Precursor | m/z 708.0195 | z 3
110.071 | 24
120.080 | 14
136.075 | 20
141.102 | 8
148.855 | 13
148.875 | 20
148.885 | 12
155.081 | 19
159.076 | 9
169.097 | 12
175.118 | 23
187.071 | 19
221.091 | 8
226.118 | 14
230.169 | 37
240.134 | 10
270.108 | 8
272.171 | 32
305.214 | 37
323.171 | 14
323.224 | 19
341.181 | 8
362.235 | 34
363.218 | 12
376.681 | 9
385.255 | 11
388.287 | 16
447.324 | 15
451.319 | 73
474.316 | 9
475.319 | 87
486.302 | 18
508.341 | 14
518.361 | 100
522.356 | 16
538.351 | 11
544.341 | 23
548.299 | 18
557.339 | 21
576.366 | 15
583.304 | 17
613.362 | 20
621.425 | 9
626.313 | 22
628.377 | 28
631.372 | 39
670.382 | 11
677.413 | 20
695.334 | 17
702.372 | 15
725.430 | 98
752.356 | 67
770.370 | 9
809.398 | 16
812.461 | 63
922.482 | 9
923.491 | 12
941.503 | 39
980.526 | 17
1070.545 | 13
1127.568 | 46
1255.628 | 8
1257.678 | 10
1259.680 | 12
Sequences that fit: {"[TMTpro]-GLC[Trioxidation]SGPGAGEESPAATLPR": "90%"}
Modifications: a TMTpro tag on the N-terminus and trioxidation on C3 | Chemical formula: C81[13C]7H145N23[15N]2O33S | Theoretical neutral mass: 2121.0333 Da | Matched intensity: 54% | Protein's organism: Mus musculus | Precursor neutral mass: 2121.037 Da
Labelled peaks:
ion	m/z
internal PA-CO	141.102
internal GP	155.081
internal GE-CO	159.076
internal PA	169.097
y1	175.118
internal GE	187.071
internal PGA	226.118
internal PAA	240.134
y2	272.171
cleaved tag	305.214
internal PAAT	341.181
b1	362.235
y7²⁺	363.218
y3	385.255
a2	447.324
b2	475.319
y4	486.302
y5	557.339
b3	626.313
y6	628.377
b4-H2O	695.334
y7	725.430
b5-H2O	752.356
b5	770.370
y8	812.461
y9-H2O	923.491
y9	941.503
y10	1070.545
y11	1127.568
y13	1255.628

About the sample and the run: The biological material was derived from Mus musculus. Experimental condition: material: chondrocytes; extract: total protein (unenriched); fraction: 04. The sample was digested using trypsin. The spectra were recorded on Orbitrap Fusion Lumos.